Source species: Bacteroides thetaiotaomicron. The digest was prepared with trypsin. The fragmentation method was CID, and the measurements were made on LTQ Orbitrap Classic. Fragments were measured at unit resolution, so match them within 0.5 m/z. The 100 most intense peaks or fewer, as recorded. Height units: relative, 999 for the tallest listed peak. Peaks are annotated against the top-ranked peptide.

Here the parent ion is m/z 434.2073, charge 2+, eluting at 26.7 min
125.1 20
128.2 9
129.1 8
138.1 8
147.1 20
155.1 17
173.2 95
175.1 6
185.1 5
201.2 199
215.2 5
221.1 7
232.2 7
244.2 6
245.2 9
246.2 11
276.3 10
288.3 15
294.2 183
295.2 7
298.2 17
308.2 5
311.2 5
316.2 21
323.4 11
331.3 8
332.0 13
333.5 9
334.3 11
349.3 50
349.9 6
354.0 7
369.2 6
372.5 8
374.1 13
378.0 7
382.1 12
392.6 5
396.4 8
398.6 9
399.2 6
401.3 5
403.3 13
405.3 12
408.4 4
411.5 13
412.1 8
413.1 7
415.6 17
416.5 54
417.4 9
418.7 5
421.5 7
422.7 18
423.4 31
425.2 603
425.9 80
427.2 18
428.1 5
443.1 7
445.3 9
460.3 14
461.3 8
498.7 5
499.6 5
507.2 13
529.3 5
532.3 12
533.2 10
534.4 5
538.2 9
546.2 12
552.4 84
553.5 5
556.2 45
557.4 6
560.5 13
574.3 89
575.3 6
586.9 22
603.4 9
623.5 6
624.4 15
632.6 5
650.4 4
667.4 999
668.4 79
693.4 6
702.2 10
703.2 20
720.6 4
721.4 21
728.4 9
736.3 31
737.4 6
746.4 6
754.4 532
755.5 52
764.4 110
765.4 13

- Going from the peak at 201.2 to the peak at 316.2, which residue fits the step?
  Observed 115.0, residue mass 115.0, matched to aspartate (D).

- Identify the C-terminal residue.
  Lysine (K).

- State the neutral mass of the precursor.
  That works out to 866.400 Da: (m/z − 1.00728) × 2.

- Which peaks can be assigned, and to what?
  147.1 (y1), 173.2 (a2), 201.2 (b2), 294.2 (y2), 316.2 (b3), 423.4 (y3), 425.2 (precursor-H2O++), 552.4 (y4), 553.5 (y4 13C), 556.2 (b5-H2O), 557.4 (b5-H2O 13C), 574.3 (b5), 575.3 (b5 13C), 667.4 (y5), 668.4 (y5 13C), 703.2 (b6-H2O), 721.4 (b6), 736.3 (y6-H2O), 737.4 (y6-H2O 13C), 754.4 (y6), 755.5 (y6 13C)

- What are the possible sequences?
  LSDEEFK
Posterior probability: 99%

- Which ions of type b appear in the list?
  b2, b3, b5 and b6.

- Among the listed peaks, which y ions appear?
  y1, y2, y3, y4, y5 and y6.

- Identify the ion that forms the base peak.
  The peak at m/z 667.4 belongs to y5, i.e. the last 5 residues (DEEFK), charge 1+.